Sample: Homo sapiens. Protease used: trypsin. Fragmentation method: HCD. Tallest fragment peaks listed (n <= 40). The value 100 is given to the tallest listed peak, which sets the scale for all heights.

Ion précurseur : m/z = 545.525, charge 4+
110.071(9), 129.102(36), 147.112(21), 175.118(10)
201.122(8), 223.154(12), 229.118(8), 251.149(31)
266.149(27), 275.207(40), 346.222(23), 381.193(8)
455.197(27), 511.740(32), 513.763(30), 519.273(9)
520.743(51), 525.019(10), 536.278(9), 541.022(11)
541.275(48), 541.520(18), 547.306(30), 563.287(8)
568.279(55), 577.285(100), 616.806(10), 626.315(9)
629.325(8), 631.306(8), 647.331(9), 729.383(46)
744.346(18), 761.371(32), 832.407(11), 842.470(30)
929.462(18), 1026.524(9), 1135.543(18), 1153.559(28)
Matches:
  EEM[+15.9949]HRVEILPPANQEDKK 0.99
PTMs: oxidation on M3
Chemical formula: C92H151N27O32S
Calculated mass: 2178.0739 Da
Cleavages seen: 9 of 17
Protein match: Nucleoplasmin-2 (NPM2, Q86SE8)
Protein positions: 57-74
Taxon: Homo sapiens
Observed mass: 2178.071 Da
Peak annotations: 147.112 [y(1) +K]; 275.207 [y(2) +K]; 519.273 [y(4) +ED]; 647.331 [y(5) +Q]; 761.371 [y(6) +N]; 381.193 [y(6)++]; 832.407 [y(7) +A]; 929.462 [y(8) +P]; 1026.524 [y(9) +P]; 513.763 [y(9)++]; 520.743 [b(8)++]; 1153.559 [b(9) +L]; 577.285 [b(9)++]; 129.102 [y(1)-H2O]; 629.325 [y(5)-H2O]; 744.346 [y(6)-NH3]; 455.197 [b(7)-H2O++]; 511.740 [b(8)-H2O++]; 1135.543 [b(9)-H2O]; 568.279 [b(9)-H2O++]; 616.806 [b(10)-H2O++]; 541.022 [precursor-H2O++++]; 541.275 [precursor-NH3++++]; 201.122 [internal VE-CO]; 229.118 [internal VE]; 266.149 [internal PPA]; 110.071 [immonium H]